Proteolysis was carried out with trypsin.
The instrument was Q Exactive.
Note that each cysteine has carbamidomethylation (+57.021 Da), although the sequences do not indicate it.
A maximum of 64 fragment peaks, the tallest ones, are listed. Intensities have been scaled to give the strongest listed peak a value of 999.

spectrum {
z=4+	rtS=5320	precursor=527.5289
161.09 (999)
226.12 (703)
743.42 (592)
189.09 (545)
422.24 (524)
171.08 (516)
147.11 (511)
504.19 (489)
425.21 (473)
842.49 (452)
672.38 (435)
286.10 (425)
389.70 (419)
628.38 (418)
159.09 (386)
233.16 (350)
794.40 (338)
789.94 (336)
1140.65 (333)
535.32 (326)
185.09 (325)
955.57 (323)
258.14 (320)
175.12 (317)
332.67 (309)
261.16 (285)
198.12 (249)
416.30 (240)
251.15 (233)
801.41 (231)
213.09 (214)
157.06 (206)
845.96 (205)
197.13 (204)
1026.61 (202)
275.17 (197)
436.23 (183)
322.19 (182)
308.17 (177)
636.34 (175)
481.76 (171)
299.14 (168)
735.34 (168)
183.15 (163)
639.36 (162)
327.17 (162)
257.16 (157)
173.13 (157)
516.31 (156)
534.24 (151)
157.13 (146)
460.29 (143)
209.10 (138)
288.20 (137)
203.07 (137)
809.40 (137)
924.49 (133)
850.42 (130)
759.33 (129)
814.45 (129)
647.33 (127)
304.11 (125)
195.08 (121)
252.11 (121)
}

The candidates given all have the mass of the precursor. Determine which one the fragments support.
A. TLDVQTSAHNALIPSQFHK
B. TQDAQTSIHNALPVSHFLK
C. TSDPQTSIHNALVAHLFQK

Candidate C: TSDPQTSIHNALVAHLFQK.

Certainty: confident
Fragment matches: 147.11 y1 +K, 275.17 y2 +Q, 422.24 y3 +F, 535.32 y4 +L, 672.38 y5 +H, 743.42 y6 +A, 842.49 y7 +V, 955.57 y8 +L, 1026.61 y9 +A, 1140.65 y10 +N, 639.36 y11(2+) +H, 789.94 y14(2+) +TSI, 189.09 b2 +TS, 304.11 b3 +D, 257.16 y2-18, 258.14 y2-17, 171.08 b2-18, 286.10 b3-18, 161.09 a2, 185.09 internal-DP-28, 198.12 internal-PQ-28, 203.07 internal-SD, 209.10 internal-AH, 213.09 internal-DP, 226.12 internal-PQ, 233.16 internal-LF-28, 251.15 internal-IH, 252.11 internal-HN, 261.16 internal-LF, 308.17 internal-VAH, 322.19 internal-AHL, 327.17 internal-PQT, 436.23 internal-IHNA